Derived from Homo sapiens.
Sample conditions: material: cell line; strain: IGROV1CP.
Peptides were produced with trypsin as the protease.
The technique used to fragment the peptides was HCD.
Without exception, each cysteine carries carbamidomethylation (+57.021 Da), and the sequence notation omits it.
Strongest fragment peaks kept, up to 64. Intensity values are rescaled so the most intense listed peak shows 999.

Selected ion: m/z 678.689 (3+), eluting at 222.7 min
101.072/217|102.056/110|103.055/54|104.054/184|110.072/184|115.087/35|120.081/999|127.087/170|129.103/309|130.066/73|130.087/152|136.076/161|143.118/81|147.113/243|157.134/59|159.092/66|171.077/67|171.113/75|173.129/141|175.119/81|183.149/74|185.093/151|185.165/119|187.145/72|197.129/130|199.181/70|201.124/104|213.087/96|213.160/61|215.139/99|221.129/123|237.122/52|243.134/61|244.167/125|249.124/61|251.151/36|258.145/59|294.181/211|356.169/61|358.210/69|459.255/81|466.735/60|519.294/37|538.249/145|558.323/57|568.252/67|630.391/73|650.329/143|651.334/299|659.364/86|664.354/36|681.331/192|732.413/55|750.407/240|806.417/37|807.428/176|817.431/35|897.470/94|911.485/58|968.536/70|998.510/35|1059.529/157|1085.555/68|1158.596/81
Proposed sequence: DPFAHLPK[Carbamyl]STFVLDEFK
Est. probability: 0.85
Alternative assignments: [Carbamyl]-DPFAHLPKSTFVLDEFK, probability 0.10
Mods: carbamylation on K8
Formula: C96H140N22O27
Calculated monoisotopic mass: 2033.0258 Da
Bonds covered: 12 of 16
Measured neutral mass: 2033.045 Da
Ion assignments for the first candidate: 102.06 -> immonium E, 110.07 -> immonium H, 120.08 -> immonium F, 129.10 -> y1-H2O, 130.09 -> y1-NH3, 147.11 -> y1, 185.09 -> a2, 185.17 -> internal VL-CO, 213.09 -> b2, 213.16 -> internal VL, 221.13 -> internal TF-CO, 249.12 -> internal TF, 251.15 -> internal HL, 294.18 -> y2, 466.74 -> b8-NH3++, 538.25 -> y4, 568.25 -> b5, 651.33 -> y5, 681.33 -> b6, 750.41 -> y6, 806.42 -> b14++, 897.47 -> y7, 911.49 -> y15++, 998.51 -> y8, 1085.56 -> y9